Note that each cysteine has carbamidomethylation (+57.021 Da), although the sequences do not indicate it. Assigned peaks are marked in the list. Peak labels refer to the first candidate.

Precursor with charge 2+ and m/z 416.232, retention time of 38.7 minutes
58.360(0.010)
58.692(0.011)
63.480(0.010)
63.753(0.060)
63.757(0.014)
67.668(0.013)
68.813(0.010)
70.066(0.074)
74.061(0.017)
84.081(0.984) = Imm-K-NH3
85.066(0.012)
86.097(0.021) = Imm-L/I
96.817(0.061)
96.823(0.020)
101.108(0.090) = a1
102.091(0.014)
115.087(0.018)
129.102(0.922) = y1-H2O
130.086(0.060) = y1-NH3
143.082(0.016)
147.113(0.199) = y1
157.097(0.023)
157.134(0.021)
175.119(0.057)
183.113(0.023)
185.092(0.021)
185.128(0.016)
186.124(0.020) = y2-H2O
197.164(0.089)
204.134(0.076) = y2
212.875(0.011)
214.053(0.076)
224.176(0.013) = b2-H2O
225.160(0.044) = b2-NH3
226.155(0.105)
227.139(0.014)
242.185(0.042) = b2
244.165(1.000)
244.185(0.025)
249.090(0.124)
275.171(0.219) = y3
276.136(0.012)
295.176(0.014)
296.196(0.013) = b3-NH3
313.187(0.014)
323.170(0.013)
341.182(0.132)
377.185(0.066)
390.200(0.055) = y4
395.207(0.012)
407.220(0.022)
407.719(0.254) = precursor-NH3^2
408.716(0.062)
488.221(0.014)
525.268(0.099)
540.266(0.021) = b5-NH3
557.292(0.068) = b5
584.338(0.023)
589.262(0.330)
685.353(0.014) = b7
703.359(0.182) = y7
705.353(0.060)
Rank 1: KLAEDAGK
Reliability: 0.99
Monoisotopic mass: 830.4498 Da | Explained intensity: 54% | Bond coverage: 6 of 7 | Order not fixed by the main ion series: A3-E4

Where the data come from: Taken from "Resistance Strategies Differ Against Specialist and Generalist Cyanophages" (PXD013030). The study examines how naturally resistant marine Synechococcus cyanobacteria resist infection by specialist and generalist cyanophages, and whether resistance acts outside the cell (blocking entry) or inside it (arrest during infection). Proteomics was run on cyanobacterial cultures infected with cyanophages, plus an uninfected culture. Sample conditions: organism: Synechococcus; treatment: uninfected. The sample was digested using trypsin. Mass spectrometer: Q Exactive. Fragmentation method: HCD.